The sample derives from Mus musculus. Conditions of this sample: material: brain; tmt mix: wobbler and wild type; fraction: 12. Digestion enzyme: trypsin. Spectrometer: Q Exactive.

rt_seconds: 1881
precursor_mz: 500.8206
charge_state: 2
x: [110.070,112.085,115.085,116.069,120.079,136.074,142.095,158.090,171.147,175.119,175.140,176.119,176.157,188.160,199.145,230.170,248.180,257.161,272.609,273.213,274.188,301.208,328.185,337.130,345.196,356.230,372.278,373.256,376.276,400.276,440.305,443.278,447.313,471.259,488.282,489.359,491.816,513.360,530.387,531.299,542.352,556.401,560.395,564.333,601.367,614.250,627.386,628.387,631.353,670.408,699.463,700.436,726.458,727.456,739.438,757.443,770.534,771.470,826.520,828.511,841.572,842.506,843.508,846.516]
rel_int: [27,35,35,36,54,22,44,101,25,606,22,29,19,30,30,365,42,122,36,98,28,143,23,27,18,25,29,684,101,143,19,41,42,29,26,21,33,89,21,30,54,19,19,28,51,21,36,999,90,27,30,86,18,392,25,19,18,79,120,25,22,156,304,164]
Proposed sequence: [TMT6plex]-AVLDVVR (confident)
PTMs: a TMT 6/10/11-plex tag on the N-terminus
Precursor mass error: -1.3 ppm
Intensity explained: 69%
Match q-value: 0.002
Taxon: Mus musculus
Neutral mass: 999.627 Da
Order taken from the database: none
What each peak is: 628.387 is b4, 373.256 is y3, 175.119 is y1, 727.456 is b5, 230.170 is cleaved tag, 301.208 is b1, 400.276 is b2, 257.161 is y2-NH3, 826.520 is b6, 158.090 is y1-NH3, 273.213 is a1, 513.360 is b3, 700.436 is y6, 601.367 is y5, 491.816 is p-H2O^2+, 199.145 is int VV, 699.463 is a5, 372.278 is a2, 471.259 is y4-NH3, 274.188 is y2, 488.282 is y4, 356.230 is y3-NH3, 328.185 is int VLD